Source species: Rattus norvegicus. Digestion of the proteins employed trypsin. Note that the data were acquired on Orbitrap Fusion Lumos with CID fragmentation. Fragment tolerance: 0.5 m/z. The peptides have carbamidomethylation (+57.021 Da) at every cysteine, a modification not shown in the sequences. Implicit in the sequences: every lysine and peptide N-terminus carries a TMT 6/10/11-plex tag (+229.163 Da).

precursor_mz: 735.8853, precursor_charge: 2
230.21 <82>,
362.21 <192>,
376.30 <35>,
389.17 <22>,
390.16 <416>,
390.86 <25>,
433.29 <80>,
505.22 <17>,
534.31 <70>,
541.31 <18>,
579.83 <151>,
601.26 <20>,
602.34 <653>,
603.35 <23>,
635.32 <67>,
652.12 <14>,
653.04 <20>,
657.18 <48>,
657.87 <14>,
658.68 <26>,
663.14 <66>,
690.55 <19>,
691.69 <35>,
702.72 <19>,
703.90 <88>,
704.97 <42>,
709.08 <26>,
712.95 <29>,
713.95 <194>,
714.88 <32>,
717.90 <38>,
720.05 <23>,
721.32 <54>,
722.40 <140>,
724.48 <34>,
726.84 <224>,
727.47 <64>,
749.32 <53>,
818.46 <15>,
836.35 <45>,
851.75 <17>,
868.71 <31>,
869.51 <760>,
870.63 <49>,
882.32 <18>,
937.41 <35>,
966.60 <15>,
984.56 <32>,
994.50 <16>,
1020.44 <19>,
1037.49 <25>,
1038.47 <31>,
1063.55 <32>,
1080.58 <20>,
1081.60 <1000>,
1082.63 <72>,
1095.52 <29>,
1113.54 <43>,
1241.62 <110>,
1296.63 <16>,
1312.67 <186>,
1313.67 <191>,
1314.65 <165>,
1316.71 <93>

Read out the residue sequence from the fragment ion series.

Precursor: m/z 735.8853; charge: 2+; neutral mass: 1469.756 Da.

The y ladder begins at 19.018 (water plus a proton) and is read from the C-terminus:
y1 376.30: +357.28 = K(+229.16)
y2 433.29: +56.99 = G
y3 534.31: +101.02 = T
y4 635.32: +101.01 = T
y5 722.40: +87.08 = S
y6 869.51: +147.11 = F
y7 984.56: +115.05 = D
y8 1081.60: +97.04 = P
Subtracting the last y ion from MH+: 389.16 = C(+57.02) with the terminal +229.16

b ladder, starting at 1.007 for a proton, read from the N-terminus:
b1 390.16: +389.15 = C(+57.02) with the terminal +229.16
b3 602.34: +212.18 = a gap (could be D + P, or L/I + V, in either order)
b4 749.32: +146.98 = F
b5 836.35: +87.03 = S
b6 937.41: +101.06 = T
b7 1038.47: +101.06 = T
b8 1095.52: +57.05 = G
Gap between the last b ion and the whole peptide (MH+, less water): 357.23 = K(+229.16)

Sequence matched: CPDFSTTGK (theoretical mass 1469.759 Da).

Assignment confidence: very strong, 99%
Explained peaks: 376.30 y1 +K | 433.29 y2 +G | 534.31 y3 +T | 635.32 y4 +T | 722.40 y5 +S | 869.51 y6 +F | 984.56 y7 +D | 1081.60 y8 +P | 390.16 b1 +C | 602.34 b3 +PD | 749.32 b4 +F | 836.35 b5 +S | 937.41 b6 +T | 1038.47 b7 +T | 1095.52 b8 +G | 1063.55 y8-H2O | 1020.44 b7-H2O | 362.21 a1 | 721.32 a4 | 726.84 precursor-H2O^2 | 603.35 b3 isotope | 870.63 y6 isotope | 1082.63 y8 isotope